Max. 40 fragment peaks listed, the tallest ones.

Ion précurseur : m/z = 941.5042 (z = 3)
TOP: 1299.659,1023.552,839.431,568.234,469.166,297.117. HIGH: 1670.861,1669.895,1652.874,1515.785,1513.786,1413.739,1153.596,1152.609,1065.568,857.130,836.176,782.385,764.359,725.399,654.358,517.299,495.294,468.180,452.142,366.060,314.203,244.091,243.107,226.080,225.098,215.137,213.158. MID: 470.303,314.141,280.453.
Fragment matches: {"b5-NH3": 469.166, "b3-NH3": 297.117, "y11": 1299.659, "b6-NH3": 568.234, "y7": 839.431, "y9": 1023.552, "y13": 1513.786, "b5-H2O": 468.180, "b2-H2O": 225.098, "b2-NH3": 226.080, "internal-LT": 215.137, "y15": 1669.895, "internal-AGD": 244.091, "b2": 243.107, "b23²⁺": 1153.596, "y6": 725.399, "y10": 1152.609, "b17-H2O": 1652.874, "y4": 517.299, "y5": 654.358, "b11-NH3": 1065.568, "internal-VL": 213.158, "internal-VLT": 314.203, "b3": 314.141}
Possible identities:
1) QNAGDVLTIVAAGVTLFEALNAHEQLK: 0.90
PTMs: none; Chemical formula: C125H204N34O40; Bond coverage: 11 of 26; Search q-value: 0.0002; Precursor neutral mass: 2821.491 Da; Residues whose order the peaks leave open: Q1-N2, G4-A12, G13-V14, T15-L16, A19-L20, E24-K27

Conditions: The sample comes from Nitrospira moscoviensis. Sample details: run type: fraction series; strain: M-1; genome: NZ_CP011801.1; material: cells; medium: NOB mineral salts medium with nitrite; setting: membrane bioreactor, steady state; extract: soluble protein fraction, high pH reversed-phase fractionated; fraction: high pH fraction 2. The digest was prepared with trypsin. MS/MS acquired on Q Exactive.